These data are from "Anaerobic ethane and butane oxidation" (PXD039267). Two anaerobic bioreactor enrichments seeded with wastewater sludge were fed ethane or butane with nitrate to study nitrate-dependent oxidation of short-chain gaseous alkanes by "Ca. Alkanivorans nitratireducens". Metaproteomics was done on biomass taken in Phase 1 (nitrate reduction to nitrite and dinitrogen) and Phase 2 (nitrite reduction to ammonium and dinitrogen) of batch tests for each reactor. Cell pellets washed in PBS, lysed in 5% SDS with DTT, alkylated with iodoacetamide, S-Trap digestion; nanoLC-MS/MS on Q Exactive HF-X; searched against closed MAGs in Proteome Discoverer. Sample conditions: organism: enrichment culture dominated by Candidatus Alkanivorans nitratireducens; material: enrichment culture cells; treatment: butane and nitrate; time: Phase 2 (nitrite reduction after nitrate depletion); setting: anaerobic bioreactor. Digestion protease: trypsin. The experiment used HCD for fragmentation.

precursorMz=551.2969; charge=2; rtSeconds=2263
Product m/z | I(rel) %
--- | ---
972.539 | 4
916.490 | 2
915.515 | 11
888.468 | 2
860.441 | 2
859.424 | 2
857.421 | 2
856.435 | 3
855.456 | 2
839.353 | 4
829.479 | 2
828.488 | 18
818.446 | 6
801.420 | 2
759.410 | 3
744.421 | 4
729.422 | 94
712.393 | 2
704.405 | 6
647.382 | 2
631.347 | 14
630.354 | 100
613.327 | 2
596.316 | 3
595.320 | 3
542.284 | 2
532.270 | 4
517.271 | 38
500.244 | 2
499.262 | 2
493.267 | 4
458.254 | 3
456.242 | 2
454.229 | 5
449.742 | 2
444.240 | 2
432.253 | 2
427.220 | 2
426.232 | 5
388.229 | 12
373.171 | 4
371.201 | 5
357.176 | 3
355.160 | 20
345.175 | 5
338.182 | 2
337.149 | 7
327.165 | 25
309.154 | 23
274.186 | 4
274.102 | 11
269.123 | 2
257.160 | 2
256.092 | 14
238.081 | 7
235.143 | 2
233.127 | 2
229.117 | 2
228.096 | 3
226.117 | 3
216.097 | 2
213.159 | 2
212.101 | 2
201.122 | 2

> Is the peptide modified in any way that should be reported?
No modification to report.

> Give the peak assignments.
| m/z | ion |
|---|---|
| 274.19 | y2 +VR |
| 388.23 | y3 +N |
| 517.27 | y4 +E |
| 630.35 | y5 +I |
| 729.42 | y6 +V |
| 828.49 | y7 +V |
| 915.52 | y8 +S |
| 972.54 | y9 +G |
| 274.10 | b3 +EGS |
| 373.17 | b4 +V |
| 257.16 | y2-17 |
| 371.20 | y3-17 |
| 499.26 | y4-18 |
| 500.24 | y4-17 |
| 613.33 | y5-17 |
| 712.39 | y6-17 |
| 256.09 | b3-18 |
| 355.16 | b4-18 |
| 454.23 | b5-18 |
| 345.18 | a4 |
| 213.16 | int VI |
| 357.18 | int IEN |
| 456.24 | int VIEN |

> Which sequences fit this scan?
EGSVVIENVR, near certain, 99%

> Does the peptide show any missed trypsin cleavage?
Missed sites: 0.